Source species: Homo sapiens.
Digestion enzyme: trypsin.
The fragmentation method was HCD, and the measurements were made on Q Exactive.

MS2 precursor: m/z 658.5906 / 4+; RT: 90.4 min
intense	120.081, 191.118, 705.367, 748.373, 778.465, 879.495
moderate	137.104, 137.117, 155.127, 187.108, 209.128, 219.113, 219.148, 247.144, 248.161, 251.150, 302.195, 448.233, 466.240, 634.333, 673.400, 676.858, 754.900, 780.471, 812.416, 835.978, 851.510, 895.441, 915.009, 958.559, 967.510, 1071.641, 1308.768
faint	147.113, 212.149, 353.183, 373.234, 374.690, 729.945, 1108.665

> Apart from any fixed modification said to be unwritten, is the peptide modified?
Yes. On the peptide: a heavy SILAC label on K26.

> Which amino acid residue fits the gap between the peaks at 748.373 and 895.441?
The gap is 147.068, which matches phenylalanine (F), residue mass 147.068.

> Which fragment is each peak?
155.127 = y1 +K(+8.01), 302.195 = y2 +F, 373.234 = y3 +A, 967.510 = y8, 676.858 = y13++, 705.367 = y14++ +G, 754.900 = y15++ +V, 812.416 = y16++ +D, 251.150 = b2 +LH, 466.240 = b5 +GGT, 634.333 = b7 +PA, 748.373 = b8 +N, 374.690 = b8++, 895.441 = b9 +F, 137.117 = y1-H2O, 191.118 = internal AF-CO, 219.113 = internal AF, 120.081 = immonium F

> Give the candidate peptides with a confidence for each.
{"LHGGTPANFLDVGGGATVHQVTEAFK(+8.01)": "confident"}

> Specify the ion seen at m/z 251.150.
You are looking at b2 at m/z 251.150, which corresponds to the first 2 residues (LH), charge 1+.